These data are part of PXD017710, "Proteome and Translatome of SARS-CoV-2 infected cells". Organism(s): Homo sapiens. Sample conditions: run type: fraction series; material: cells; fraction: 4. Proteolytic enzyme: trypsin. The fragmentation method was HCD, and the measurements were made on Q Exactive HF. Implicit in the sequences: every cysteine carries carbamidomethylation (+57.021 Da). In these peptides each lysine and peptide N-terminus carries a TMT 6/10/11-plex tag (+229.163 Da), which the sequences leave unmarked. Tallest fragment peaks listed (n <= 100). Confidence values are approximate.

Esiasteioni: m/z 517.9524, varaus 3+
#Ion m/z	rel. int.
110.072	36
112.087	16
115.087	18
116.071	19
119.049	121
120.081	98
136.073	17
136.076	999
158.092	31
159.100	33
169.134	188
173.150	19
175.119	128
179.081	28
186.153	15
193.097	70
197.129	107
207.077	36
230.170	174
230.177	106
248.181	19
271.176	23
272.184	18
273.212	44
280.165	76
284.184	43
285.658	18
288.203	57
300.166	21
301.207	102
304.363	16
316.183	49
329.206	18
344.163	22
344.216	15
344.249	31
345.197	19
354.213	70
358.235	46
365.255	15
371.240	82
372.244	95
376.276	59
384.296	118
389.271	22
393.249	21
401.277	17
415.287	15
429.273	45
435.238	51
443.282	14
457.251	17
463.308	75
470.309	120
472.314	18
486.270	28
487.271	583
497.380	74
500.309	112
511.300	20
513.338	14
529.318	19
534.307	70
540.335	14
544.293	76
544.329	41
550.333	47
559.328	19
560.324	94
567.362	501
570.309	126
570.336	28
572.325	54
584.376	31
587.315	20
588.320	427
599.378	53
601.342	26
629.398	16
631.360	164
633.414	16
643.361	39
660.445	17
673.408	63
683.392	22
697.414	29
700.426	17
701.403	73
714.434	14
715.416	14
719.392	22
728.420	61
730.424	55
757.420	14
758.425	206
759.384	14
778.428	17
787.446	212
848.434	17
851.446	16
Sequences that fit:
1. AADTIGYPVM[+15.9949]IR - 99%
PTMs: oxidation on M10; Molecular formula: C66[13C]4H115N16[15N]O20S; Precursor error: +1.6 ppm; Bond coverage: 11 of 11; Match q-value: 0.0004; Protein's organism: Homo sapiens; Residues the ladder does not order: none
Interpreted peaks:
ion	m/z
immonium R-NH3	112.087
immonium Y	136.076
y1-NH3	158.092
int PV-CO	169.134
y1	175.119
int PV	197.129
cleaved tag	230.170
y2-NH3	271.176
a1	273.212
y5-CH4SO++	284.184
y2	288.203
b1	301.207
y5++	316.183
int PVM[+15.9949]	344.163
a2	344.249
y3-CH4SO	371.240
b2	372.244
y3	435.238
int PVM[+15.9949]I	457.251
y4-CH4SO	470.309
b3	487.271
y4	534.307
a4	560.324
y5-CH4SO	567.362
b4-H2O	570.309
b4	588.320
y5	631.360
a5	673.408
b5-H2O	683.392
b5	701.403
y6-CH4SO	730.424
b6	758.425
y7-CH4SO	787.446
y7	851.446